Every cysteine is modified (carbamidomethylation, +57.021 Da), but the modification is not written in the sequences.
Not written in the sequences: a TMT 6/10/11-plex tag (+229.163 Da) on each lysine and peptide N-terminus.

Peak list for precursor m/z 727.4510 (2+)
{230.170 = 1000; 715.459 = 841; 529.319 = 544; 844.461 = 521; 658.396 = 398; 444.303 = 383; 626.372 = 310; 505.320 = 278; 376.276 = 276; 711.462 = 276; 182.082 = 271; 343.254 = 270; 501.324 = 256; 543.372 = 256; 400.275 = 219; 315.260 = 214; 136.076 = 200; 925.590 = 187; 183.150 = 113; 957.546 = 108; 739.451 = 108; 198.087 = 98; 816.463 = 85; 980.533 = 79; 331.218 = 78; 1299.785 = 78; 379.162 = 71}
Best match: LGEPIPIEK - 0.99
Elemental formula: C62[13C]8H118N12[15N]2O18 | Precursor mass error: -5.7 ppm | Explained intensity: 64% | Backbone bonds with an ion: 7 of 8 | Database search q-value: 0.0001 | Protein: Fumarylacetoacetase isoform X1 (fah, A0AC58FY41) | Position in protein: 213-221 | Taxon: Danio rerio | Order not shown by the fragments: P6-I7
Interpreted peaks: 230.170 -> whole tag, 315.260 -> a(1), 343.254 -> b(1), 376.276 -> y(1), 400.275 -> b(2), 501.324 -> a(3), 505.320 -> y(2), 529.319 -> b(3), 626.372 -> b(4), 711.462 -> a(5), 715.459 -> y(4), 739.451 -> b(5), 925.590 -> y(6)

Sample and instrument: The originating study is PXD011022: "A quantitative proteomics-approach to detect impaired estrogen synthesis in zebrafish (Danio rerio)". Origin (species): Danio rerio. Sample details: material: liver; time: 21 days exposure. The digestion used trypsin. Instrument used: Q Exactive.